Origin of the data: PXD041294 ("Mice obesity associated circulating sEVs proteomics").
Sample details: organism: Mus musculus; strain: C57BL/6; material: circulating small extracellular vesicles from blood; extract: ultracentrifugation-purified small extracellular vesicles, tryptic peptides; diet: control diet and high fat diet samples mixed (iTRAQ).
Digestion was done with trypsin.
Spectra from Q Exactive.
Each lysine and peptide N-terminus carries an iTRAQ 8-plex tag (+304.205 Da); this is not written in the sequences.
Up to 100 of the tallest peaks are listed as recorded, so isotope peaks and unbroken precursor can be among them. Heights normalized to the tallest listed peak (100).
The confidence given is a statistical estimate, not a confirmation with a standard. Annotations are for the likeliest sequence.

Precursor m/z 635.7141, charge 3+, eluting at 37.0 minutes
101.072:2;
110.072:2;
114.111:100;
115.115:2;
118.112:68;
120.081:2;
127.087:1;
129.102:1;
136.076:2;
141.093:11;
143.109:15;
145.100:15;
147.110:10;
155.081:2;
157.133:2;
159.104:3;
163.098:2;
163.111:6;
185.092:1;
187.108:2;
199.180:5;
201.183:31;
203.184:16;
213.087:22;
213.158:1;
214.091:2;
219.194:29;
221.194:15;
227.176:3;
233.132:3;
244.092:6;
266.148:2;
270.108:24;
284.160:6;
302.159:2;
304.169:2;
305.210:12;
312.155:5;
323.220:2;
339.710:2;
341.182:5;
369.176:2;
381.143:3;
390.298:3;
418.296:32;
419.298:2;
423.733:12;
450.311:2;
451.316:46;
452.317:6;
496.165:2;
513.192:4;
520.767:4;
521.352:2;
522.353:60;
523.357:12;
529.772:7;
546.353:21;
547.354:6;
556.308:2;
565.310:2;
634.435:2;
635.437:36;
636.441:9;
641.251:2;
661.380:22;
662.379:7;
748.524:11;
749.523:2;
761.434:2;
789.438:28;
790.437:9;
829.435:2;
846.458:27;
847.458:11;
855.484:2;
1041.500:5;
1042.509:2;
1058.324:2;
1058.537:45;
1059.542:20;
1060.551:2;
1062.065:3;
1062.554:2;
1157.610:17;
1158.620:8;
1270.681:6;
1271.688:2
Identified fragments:
114.111 → reporter
118.112 → reporter
522.353 → y2
451.316 → y1
1058.537 → b7
418.296 → b1
789.438 → b4
846.458 → b5
270.108 → int(GPD)
661.380 → b3
213.087 → int(PD)
546.353 → b2
1059.542 → b7 M+1
1157.610 → b8
523.357 → y2 M+1
305.210 → intact tag
748.524 → y4
847.458 → b5 M+1
790.437 → b4 M+1
1158.620 → b8 M+1
662.379 → b3 M+1
452.317 → y1 M+1
547.354 → b2 M+1
1270.681 → b9
244.092 → int(QD)
312.155 → int(PDV)
199.180 → int(LL-CO)
227.176 → int(LL)
390.298 → a1
749.523 → y4 M+1
155.081 → int(GP)
829.435 → b5-NH3
115.115 → reporter
1271.688 → b9 M+1
1060.551 → b7 M+2
101.072 → immonium Q
369.176 → int(GPDV)
419.298 → b1 M+1
214.091 → int(PD) M+1
185.092 → int(PD-CO)
213.158 → int(VL)
127.087 → int(GP-CO)
Likeliest peptide: LQDQGPDVLLAK (confidence 99%)
Elemental formula: C71[13C]14H145N21[15N]2O25 | Calculated mass: 1904.1192 Da | Precursor mass error: +0.6 ppm | Matched intensity: 69% | Bonds covered: 10 of 11 | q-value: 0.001 | Order taken from the database: P6-D7